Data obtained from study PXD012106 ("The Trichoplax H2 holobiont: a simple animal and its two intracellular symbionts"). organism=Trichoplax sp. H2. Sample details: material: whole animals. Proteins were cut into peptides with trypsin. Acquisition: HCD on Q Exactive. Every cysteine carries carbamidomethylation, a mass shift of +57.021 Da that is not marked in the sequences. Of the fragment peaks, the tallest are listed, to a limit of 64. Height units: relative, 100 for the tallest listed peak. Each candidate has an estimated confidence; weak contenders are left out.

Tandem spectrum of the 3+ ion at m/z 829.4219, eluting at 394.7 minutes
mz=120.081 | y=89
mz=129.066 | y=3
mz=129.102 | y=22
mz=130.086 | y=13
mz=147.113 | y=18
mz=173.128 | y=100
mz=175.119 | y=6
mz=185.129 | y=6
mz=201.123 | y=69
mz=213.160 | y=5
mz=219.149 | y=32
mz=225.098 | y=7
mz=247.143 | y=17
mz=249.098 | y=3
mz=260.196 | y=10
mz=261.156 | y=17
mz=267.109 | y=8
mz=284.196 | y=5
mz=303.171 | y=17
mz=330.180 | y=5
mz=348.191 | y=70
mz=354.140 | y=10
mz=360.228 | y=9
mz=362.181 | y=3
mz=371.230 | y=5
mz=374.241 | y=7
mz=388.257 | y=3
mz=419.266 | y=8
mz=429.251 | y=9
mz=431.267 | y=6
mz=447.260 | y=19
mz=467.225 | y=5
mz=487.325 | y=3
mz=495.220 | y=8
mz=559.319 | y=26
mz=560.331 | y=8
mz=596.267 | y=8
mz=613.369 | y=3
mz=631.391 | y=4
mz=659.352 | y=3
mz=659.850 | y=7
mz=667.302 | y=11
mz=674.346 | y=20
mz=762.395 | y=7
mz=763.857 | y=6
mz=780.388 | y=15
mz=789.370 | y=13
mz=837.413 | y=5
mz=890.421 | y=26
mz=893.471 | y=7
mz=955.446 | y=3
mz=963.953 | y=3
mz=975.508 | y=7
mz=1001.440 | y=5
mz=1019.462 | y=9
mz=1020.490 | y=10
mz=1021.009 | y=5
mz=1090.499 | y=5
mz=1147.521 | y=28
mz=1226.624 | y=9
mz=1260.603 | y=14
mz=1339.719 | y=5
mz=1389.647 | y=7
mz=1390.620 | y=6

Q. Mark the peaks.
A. y1+ at 147.113, y2+ at 260.196, y3+ at 388.257, y5+ at 559.319, y6+ at 674.346, y7+ at 789.370, y8+ at 890.421, y9+ at 1019.462, y10+ at 1090.499, y11+ at 1147.521, y12+ at 1260.603, y13+ at 1389.647, y14++ at 763.857, y18++ at 963.953, y19++ at 1020.490, b2+ at 201.123, b3+ at 348.191, b4+ at 447.260, b12+ at 1339.719, y1-H2O+ at 129.102, y1-NH3+ at 130.086, y3-NH3+ at 371.230, b3-H2O+ at 330.180, b4-H2O+ at 429.251, b6-H2O+ at 613.369, a2+ at 173.128, a4+ at 419.266, GA internal at 129.066, LA internal at 185.129, VL internal at 213.160, FV-CO internal at 219.149, SH internal at 225.098, FV internal at 247.143, HE-H2O internal at 249.098, HE internal at 267.109, VLA internal at 284.196, ESH internal at 354.140, LFV internal at 360.228, FVLA internal at 431.267, IESH internal at 467.225, F immonium at 120.081

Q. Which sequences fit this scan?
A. SLFVLAIESHELGAETDDGNQIK (confidence 99%)
Looks chimeric with: DIEHIEEGDEPREFWDILGGK [z=3] - y3+ at 261.156, y4+ at 374.241, y5+ at 487.325, b4+ at 495.220